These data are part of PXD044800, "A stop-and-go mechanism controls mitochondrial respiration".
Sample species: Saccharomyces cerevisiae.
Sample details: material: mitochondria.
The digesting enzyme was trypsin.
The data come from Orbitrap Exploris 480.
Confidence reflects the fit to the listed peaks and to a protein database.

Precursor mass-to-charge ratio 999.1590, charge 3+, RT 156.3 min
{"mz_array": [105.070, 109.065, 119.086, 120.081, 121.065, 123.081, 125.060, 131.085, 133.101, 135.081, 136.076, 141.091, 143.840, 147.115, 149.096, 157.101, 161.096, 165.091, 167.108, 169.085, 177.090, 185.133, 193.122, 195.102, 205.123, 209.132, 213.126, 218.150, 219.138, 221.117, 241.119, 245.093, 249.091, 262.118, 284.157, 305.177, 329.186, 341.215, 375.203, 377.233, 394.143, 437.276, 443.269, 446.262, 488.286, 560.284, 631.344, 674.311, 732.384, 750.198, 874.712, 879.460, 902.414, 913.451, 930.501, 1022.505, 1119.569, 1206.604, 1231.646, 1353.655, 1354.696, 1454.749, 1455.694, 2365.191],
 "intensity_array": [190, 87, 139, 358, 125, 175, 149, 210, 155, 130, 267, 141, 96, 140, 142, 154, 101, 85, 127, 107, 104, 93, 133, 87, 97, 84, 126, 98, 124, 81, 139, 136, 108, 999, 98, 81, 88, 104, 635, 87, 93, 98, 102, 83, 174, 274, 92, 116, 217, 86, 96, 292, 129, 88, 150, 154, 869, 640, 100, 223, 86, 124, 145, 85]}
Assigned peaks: [(120.081, "immonium F"), (136.076, "immonium Y"), (147.115, "y1"), (165.091, "y3-H2O++"), (213.126, "int. PE(me)-CO"), (218.150, "y2"), (241.119, "int. PE(me)"), (245.093, "b2-NH3"), (249.091, "int. M(ox)T"), (262.118, "b2"), (329.186, "y3-H2O"), (375.203, "b3"), (446.262, "y4"), (488.286, "b4"), (560.284, "y10++"), (631.344, "y6"), (674.311, "int. PE(me)FTNA"), (732.384, "y7"), (879.460, "y8"), (913.451, "b8-NH3"), (930.501, "b8"), (1022.505, "y9"), (1119.569, "y10"), (1206.604, "y11"), (1231.646, "b11"), (1353.655, "y12")]
Candidates, best first:
#1 FNILLDDVSITYM(ox)TFSPE(me)FTNAVEAK [0.90]
Monoisotopic mass: 2994.4572 Da
Share of listed intensity explained: 60%
Taxon: Saccharomyces cerevisiae